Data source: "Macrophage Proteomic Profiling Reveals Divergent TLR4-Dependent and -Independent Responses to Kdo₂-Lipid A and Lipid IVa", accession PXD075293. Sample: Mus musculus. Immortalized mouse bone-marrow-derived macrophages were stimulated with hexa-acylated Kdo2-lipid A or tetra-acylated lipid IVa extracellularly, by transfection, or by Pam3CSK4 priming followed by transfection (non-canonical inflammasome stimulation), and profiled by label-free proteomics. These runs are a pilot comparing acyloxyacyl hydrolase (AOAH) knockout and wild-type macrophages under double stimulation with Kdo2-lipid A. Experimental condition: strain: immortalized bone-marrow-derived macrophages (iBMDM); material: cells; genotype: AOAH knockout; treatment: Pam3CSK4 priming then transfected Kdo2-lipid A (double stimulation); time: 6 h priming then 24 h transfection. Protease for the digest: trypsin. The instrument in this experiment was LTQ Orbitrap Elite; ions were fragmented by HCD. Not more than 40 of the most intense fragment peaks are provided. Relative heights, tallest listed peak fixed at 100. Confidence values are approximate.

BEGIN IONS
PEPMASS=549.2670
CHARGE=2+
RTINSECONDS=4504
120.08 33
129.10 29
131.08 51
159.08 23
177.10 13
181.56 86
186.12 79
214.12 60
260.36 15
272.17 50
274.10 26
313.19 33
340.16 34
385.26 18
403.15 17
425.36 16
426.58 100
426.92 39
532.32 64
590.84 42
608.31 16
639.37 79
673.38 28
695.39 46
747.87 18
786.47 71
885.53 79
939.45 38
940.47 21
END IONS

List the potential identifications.
SADEYFIPR (very strong, 99%)

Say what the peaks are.
120.08 -> imm(F); 131.08 -> a2; 159.08 -> b2; 272.17 -> y2; 274.10 -> b3; 385.26 -> y3; 403.15 -> b4; 532.32 -> y4; 695.39 -> y5; 939.45 -> y7